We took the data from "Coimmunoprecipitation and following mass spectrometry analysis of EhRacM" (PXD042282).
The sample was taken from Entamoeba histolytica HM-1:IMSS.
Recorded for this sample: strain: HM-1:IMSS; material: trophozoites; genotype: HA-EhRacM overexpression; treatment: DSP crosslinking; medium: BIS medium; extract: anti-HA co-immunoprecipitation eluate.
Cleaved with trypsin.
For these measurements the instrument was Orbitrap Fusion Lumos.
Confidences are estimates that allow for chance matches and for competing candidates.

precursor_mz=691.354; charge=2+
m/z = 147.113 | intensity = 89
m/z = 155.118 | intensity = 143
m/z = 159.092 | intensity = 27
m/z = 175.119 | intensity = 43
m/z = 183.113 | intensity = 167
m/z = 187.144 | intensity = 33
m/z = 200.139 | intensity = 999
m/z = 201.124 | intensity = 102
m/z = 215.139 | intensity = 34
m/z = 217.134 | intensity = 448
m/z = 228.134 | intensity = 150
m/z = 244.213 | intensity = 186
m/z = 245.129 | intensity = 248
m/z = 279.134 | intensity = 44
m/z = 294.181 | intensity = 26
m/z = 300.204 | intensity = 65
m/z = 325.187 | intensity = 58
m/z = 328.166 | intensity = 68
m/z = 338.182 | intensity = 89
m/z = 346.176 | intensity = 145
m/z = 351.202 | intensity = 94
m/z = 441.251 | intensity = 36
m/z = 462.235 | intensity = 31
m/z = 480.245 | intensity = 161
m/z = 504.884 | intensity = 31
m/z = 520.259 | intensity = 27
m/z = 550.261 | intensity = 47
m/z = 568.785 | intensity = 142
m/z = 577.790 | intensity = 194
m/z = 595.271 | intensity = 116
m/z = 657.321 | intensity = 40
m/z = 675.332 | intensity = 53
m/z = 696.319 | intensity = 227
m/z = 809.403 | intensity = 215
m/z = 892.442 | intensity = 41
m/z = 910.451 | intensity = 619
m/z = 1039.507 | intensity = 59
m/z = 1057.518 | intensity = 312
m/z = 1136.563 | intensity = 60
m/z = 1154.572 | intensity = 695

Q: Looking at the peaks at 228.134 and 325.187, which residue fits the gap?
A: Peak-to-peak difference 97.053; matches proline (P), residue mass 97.053.

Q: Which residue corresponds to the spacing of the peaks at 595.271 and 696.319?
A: Delta = 101.048; match: threonine (T) (residue mass 101.048).

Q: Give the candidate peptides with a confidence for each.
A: NLPFTLTDEGFK [almost certain]

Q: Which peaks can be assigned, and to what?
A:
- 147.113: y1
- 187.144: int. TL-28
- 200.139: a2
- 215.139: int. TL
- 217.134: int. PF-28
- 228.134: b2
- 245.129: int. PF
- 294.181: y2
- 325.187: b3
- 328.166: int. PFT-18
- 346.176: int. PFT
- 351.202: y3
- 462.235: y4-18
- 480.245: y4
- 520.259: y9-18(2+)
- 568.785: y10-18(2+)
- 577.790: y10(2+)
- 595.271: y5
- 675.332: int. PFTLTD
- 696.319: y6
- 809.403: y7
- 892.442: y8-18
- 910.451: y8
- 1039.507: y9-18
- 1057.518: y9
- 1136.563: y10-18
- 1154.572: y10

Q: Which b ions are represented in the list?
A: b2 and b3.